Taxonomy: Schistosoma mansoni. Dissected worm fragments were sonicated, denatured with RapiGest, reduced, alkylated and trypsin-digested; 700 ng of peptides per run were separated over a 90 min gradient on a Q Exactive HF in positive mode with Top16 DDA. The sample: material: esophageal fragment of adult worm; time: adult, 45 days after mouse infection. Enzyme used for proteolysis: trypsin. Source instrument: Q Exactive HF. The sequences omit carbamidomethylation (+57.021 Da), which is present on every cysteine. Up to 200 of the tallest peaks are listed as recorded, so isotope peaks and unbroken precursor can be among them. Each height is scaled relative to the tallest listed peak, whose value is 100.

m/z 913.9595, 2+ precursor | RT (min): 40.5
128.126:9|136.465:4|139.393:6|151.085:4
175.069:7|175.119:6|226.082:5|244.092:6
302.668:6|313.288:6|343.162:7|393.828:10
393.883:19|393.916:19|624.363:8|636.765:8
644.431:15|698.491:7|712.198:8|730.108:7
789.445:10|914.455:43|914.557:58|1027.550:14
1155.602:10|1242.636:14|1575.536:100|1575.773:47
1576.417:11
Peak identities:
175.119	y1+
343.162	b3+
789.445	y7+
1027.550	y9+
1155.602	y10+
1242.636	y11+
First choice: VQDLESQHTSTLEALR
Conf.: strong
Modifications: none | Formula: C76H127N23O29 | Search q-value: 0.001 | From protein: Tropomyosin, putative (G4LV43) | Location: 148-163 | Observed mass: 1825.904 Da | Stretches of unproven order: V1-D3, L4-E5, H8-T9, S10-L15